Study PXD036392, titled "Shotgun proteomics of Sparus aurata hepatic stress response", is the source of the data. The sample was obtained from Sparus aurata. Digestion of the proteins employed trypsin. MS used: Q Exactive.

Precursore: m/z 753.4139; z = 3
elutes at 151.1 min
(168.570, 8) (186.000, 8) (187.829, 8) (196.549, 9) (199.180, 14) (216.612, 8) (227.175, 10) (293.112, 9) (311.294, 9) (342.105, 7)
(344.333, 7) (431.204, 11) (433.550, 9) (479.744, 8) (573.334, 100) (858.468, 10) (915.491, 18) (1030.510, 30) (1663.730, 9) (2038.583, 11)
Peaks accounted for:
199.180,a2
227.175,b2
293.112,YE internal
573.334,y5
858.468,y8
915.491,y9
1030.510,y10
First choice: LLLEIAYEAIVDGGLDPSTLR
Confidence in the match: high, 90%
PTMs: none
Chemical formula: C102H168N24O33
Share of listed intensity explained: 63%
Bonds covered: 5 of 20
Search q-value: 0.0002
Protein: Fatty acid synthase (FASN, A0A671VFH0)
Location: 81-101
Neutral mass: 2257.220 Da